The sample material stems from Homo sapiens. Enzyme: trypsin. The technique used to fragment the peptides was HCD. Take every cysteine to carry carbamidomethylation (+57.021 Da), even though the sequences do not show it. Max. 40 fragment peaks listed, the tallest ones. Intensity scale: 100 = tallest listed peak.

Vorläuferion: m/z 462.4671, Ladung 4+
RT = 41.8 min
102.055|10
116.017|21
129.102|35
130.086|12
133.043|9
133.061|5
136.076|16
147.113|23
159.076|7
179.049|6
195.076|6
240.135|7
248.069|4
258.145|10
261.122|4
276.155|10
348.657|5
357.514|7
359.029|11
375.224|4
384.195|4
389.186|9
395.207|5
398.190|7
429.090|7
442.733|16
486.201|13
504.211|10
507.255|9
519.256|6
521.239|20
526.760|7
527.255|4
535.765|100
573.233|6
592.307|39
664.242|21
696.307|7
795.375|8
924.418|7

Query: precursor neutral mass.
(m/z − 1.00728) × 4 = 1845.839 Da.

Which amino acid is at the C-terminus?
It is lysine (K).

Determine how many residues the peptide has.
Residue count: 15.

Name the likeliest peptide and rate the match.
KMEN(deam)CLGESRHEVEK
Posterior probability: 99%

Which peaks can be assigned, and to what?
y(9) 2+: 535.765
y(10) 2+: 592.307
y(1)-H2O: 129.102
y(1): 147.113
b(5): 664.242
y(7) 2+: 442.733
b(4)-H2O: 486.201
y(1)-NH3: 130.086
b(4): 504.211
immonium E: 102.055
y(2)-H2O: 258.145
y(2): 276.155
y(8) 2+: 507.255
immonium C(cam): 133.043
b(3): 389.186
y(9)-H2O 2+: 526.760
y(9) 3+: 357.514
y(10) 3+: 395.207
y(9)-NH3 2+: 527.255
y(3): 375.224

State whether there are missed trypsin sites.
2; cleavage was missed after K1 and R10.

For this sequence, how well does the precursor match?
We calculate m/z 462.4660, so the error is +2.4 ppm.

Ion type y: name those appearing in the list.
y1, y2, y3, y7, y8, y9 and y10.

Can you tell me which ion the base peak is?
The peak at m/z 535.765 comes from y(9) 2+, that is, the last 9 residues (GESRHEVEK), charge 2+.